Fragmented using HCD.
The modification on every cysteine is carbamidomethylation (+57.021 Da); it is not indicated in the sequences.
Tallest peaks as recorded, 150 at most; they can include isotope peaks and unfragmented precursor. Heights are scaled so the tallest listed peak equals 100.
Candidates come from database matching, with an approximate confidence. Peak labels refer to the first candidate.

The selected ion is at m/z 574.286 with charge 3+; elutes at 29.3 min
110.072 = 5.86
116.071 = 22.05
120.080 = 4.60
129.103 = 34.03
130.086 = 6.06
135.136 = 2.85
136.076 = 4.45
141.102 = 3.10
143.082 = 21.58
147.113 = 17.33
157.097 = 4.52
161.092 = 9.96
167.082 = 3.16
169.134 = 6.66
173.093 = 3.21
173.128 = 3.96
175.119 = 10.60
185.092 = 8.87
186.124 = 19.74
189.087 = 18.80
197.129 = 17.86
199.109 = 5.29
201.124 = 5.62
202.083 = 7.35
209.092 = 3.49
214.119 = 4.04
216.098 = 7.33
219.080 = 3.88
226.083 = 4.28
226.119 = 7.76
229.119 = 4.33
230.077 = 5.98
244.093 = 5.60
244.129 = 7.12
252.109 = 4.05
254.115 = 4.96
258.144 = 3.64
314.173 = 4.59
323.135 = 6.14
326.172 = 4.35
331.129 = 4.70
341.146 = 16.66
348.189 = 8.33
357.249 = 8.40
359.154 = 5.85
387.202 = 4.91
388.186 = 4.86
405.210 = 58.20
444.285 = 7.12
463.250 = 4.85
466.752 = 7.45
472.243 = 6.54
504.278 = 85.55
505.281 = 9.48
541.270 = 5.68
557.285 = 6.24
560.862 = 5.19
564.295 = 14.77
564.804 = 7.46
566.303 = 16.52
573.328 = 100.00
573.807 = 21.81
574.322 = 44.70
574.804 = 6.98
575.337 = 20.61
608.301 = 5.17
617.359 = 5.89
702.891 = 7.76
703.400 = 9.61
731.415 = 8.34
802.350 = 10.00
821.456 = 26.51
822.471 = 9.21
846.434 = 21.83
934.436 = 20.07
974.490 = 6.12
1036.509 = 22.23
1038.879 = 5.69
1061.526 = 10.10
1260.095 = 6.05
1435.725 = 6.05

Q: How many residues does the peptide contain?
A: 17 amino acid residues.

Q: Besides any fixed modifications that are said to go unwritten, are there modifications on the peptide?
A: No modifications to list.

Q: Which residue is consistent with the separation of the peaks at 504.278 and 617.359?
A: The gap is 113.081, which matches leucine or isoleucine (L/I), residue mass 113.084.

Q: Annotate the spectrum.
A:
| m/z | ion |
|---|---|
| 504.278 | y5 |
| 405.210 | y4 |
| 129.103 | y1-H2O |
| 846.434 | y8 |
| 189.087 | b2 |
| 147.113 | y1 |
| 1061.526 | y10 |
| 161.092 | a2 |
| 505.281 | y5 M+1 |
| 348.189 | y3 |
| 244.129 | y2-NH3 |
| 472.243 | internal PSSSI |
| 974.490 | y9 |
| 130.086 | y1-NH3 |
| 617.359 | y6 |
| 359.154 | internal PSSS |
| 387.202 | y4-H2O |
| 388.186 | y4-NH3 |
| 258.144 | a3 |

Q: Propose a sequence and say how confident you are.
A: {"STPSSSISQDNIVGSNK": 0.99}

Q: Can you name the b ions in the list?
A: b2.